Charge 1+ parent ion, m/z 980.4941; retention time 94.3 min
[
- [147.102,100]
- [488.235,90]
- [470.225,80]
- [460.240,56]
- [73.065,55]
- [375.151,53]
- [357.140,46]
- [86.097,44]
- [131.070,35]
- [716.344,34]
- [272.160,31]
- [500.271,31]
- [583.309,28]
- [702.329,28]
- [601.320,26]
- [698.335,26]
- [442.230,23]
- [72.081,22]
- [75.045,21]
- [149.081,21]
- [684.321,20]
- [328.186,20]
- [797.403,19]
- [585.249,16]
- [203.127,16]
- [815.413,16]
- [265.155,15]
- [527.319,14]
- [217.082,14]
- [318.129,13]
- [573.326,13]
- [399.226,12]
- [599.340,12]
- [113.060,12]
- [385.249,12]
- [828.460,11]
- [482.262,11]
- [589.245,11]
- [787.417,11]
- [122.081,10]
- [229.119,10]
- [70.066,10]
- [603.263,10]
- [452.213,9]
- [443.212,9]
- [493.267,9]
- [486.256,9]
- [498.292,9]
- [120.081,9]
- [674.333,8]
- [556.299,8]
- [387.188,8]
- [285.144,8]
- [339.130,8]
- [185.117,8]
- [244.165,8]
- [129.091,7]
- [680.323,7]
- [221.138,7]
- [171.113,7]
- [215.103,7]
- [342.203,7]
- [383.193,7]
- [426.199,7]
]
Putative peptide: SETGIIDVF
P(correct): 99%
Modified residues: none
Elemental formula: C44H69N9O16
Calculated monoisotopic mass: 979.4862 Da
Error: +0.6 ppm
Explained intensity: 54%
Bond coverage: 7 of 8
Source protein: Neutral alpha-glucosidase AB (GANAB, Q14697)
Position in protein: 357-365
Observed mass: 979.487 Da
Order not fixed by the main ion series: S1-E2
Assignments:
265.155  y2
493.267  y4
217.082  b2
318.129  b3
375.151  b4
488.235  b5
601.320  b6
716.344  b7
815.413  b8
357.140  b4-H2O
470.225  b5-H2O
583.309  b6-H2O
698.335  b7-H2O
797.403  b8-H2O
460.240  a5
573.326  a6
787.417  a8
171.113  GI internal
215.103  DV internal
229.119  ID internal
272.160  TGI internal
328.186  IDV internal
342.203  IID internal
399.226  GIID internal
72.081  Imm-V
86.097  Imm-L/I
120.081  Imm-F

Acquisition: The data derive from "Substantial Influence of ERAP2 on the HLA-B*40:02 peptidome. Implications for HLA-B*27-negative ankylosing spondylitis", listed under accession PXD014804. The sample comes from Homo sapiens. Recorded for this sample: strain: HMy2.C1R transfected with HLA-B*40:02; material: B lymphoblastoid cells; extract: HLA class I-bound peptides (W6/32 immunoaffinity, acid elution). The analysis was done without digesting the sample with a protease. Instrument and fragmentation method: Q Exactive, HCD.